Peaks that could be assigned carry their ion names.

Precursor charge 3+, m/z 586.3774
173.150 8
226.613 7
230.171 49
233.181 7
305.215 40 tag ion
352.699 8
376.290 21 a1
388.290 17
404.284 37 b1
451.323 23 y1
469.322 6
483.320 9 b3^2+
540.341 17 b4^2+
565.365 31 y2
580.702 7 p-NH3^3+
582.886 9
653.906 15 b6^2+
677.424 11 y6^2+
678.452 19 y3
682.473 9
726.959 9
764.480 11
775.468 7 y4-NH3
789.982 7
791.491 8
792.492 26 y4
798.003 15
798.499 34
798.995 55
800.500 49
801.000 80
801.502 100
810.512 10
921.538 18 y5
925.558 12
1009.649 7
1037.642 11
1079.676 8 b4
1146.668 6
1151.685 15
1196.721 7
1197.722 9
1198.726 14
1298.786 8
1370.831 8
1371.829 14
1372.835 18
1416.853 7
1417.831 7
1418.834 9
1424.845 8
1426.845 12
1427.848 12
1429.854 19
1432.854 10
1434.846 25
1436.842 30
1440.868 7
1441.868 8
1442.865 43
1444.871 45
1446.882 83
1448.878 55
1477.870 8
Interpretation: [+304.2071]-VK[+304.2071]ENLNK[+304.2071]
Confidence: confident, 99%
Monoisotopic mass: 1756.1029 Da
Precursor error: +4.3 ppm
Share of listed intensity explained: 22%
Backbone bonds with an ion: 6 of 6
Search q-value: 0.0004
Taxon: Mus musculus
Precursor neutral mass: 1756.110 Da

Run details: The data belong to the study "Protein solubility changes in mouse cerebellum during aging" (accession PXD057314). The sample was prepared from Mus musculus. Sample conditions: run type: fraction series; material: cerebellum; fraction: 20. For digestion, trypsin was used. Note that the data were acquired on Orbitrap Exploris 480 with HCD fragmentation.